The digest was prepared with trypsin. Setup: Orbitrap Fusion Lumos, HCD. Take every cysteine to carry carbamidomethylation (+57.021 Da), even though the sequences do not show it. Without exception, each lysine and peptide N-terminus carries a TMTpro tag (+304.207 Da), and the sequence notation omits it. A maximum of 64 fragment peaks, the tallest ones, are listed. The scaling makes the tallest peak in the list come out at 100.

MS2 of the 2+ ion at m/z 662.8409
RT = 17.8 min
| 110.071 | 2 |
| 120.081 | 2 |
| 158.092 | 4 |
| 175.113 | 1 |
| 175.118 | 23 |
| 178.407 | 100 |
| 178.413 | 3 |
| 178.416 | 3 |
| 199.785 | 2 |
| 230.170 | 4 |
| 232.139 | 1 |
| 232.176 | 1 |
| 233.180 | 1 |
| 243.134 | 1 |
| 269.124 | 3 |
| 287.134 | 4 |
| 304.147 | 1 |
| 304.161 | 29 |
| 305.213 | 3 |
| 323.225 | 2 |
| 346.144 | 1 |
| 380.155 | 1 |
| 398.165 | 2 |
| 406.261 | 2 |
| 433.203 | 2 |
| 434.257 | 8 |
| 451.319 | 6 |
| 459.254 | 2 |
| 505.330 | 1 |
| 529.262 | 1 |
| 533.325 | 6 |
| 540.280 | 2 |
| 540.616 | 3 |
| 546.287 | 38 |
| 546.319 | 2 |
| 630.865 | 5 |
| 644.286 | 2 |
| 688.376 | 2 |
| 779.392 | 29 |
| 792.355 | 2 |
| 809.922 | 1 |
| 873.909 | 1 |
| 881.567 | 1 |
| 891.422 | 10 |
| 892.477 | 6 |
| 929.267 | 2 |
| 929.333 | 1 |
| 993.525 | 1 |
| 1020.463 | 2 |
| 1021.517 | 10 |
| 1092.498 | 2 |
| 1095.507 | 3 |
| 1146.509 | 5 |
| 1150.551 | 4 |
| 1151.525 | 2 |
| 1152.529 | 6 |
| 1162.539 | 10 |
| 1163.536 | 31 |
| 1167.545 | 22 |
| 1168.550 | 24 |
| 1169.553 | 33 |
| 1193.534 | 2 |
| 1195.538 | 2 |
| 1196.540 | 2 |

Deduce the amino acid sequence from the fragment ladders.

The 2+ precursor ion, m/z 662.8409, has neutral mass 1323.667 Da.

y series read C-terminus first; origin at water plus a proton (19.018):
y1 175.118: +156.100 = R
y2 304.161: +129.043 = E
y3 433.203: +129.042 = E
y4 546.287: +113.084 = L/I
y6 792.355: +246.068 = tentatively D + M, order unknown
y7 891.422: +99.067 = V
Taking the last y ion from MH+ leaves 433.25 = E with the terminal +304.21

b series, read from the N-terminus, beginning at a proton (1.007):
b1 434.257: +433.250 = E with the terminal +304.21
b2 533.325: +99.068 = V
b4 779.392: +246.067 = tentatively D + M, order unknown
b5 892.477: +113.085 = L/I
b6 1021.517: +129.040 = E
b7 1150.551: +129.034 = E
From the final b ion to the full peptide (MH+, water subtracted): 156.11 = R

Putting the steps together: EV[gap 246.067]LEER. This is not a full sequence. I and L are not distinguished.

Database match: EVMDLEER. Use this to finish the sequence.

MD accounts for the 246.067 gap (calc. 246.067).
The peptide's calculated mass is 1323.667 Da.

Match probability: 0.99
Annotated peaks: 158.092: y1-NH3, 175.118: y1, 287.134: y2-NH3, 304.161: y2, 305.213: tag ion, 346.144: VMD internal, 406.261: a1, 433.203: y3, 434.257: b1, 505.330: a2, 529.262: y4-NH3, 533.325: b2, 546.287: y4, 644.286: y5-NH3, 779.392: b4, 792.355: y6, 891.422: y7, 892.477: b5, 993.525: a6, 1021.517: b6, 1150.551: b7